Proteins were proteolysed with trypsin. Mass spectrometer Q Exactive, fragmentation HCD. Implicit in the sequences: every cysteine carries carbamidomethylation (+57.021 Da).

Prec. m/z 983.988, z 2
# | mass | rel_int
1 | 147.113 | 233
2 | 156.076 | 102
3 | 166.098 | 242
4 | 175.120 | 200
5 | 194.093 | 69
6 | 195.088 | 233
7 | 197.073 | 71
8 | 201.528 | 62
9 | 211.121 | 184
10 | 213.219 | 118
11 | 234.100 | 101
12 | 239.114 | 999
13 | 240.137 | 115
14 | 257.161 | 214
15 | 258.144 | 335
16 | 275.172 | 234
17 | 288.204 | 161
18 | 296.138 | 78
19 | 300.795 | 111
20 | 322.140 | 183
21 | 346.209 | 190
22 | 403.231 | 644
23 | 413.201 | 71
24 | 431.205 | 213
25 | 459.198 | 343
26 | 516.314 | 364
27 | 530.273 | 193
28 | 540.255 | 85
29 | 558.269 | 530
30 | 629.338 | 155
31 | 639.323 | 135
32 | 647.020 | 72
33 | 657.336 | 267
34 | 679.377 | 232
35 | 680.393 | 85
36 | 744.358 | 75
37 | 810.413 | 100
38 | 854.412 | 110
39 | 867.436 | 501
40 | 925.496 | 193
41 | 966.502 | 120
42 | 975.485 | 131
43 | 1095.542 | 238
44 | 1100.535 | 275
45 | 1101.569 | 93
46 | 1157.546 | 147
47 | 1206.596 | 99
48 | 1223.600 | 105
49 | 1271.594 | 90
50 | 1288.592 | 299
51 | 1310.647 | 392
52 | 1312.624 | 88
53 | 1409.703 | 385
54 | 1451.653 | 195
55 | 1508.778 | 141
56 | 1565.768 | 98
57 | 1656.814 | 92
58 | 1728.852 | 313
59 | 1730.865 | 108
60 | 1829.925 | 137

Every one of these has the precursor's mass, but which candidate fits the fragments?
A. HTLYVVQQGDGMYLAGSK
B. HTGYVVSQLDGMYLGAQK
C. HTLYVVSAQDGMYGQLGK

The answer is B. How many b and y ions match? 5 for A, 25 for B and 4 for C.

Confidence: 0.99
Peak annotations: 147.11 = y1 | 275.17 = y2 | 346.21 = y3 | 403.23 = y4 | 516.31 = y5 | 679.38 = y6 | 810.41 = y7 | 867.44 = y8 | 1095.54 = y10 | 1223.60 = y11 | 1310.65 = y12 | 1409.70 = y13 | 1508.78 = y14 | 1728.85 = y16 | 1829.93 = y17 | 239.11 = b2 | 296.14 = b3 | 459.20 = b4 | 558.27 = b5 | 657.34 = b6 | 744.36 = b7 | 1100.54 = b10 | 1157.55 = b11 | 1288.59 = b12 | 1451.65 = b13 | 257.16 = y2-H2O | 258.14 = y2-NH3 | 1206.60 = y11-NH3 | 540.26 = b5-H2O | 639.32 = b6-H2O | 854.41 = b8-H2O | 1271.59 = b12-NH3 | 211.12 = a2 | 431.21 = a4 | 530.27 = a5 | 629.34 = a6 | 975.49 = p-NH3(2+) | 322.14 = internal TGY